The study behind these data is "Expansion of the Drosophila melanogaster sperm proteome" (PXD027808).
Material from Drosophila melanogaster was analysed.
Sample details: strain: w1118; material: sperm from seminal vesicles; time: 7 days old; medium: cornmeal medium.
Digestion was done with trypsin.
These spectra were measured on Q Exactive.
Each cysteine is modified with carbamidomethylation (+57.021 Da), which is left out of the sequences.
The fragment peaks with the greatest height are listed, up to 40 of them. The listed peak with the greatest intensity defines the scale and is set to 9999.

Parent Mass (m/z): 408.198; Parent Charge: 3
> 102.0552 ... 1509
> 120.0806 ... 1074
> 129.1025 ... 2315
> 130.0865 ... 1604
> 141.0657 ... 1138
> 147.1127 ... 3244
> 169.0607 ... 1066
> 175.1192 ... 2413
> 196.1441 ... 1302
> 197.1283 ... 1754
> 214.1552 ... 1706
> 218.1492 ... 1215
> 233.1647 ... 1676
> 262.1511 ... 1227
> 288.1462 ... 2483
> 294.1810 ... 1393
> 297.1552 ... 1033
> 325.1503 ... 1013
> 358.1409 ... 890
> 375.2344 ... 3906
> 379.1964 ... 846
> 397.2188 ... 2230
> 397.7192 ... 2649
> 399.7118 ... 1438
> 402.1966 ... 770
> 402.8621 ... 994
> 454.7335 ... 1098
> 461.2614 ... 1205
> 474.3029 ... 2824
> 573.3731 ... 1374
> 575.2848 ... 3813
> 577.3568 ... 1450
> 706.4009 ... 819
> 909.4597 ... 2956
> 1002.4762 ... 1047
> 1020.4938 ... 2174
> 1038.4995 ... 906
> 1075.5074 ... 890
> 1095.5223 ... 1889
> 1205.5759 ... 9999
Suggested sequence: QGEDSEVFRR (confidence 99%)
Protein match: Male fertility factor kl3 (kl-3, A8Y5B7)
Position in protein: 2388-2397
Precursor neutral mass: 1221.572 Da
Assigned peaks: y1 = 175.1192, y4 = 577.3568, y5 = 706.4009, y6^2 = 397.2188, y7^2 = 454.7335, y3-17 = 461.2614, b2-17 = 169.0607, prec-18^3 = 402.1966, E immonium = 102.0552, F immonium = 120.0806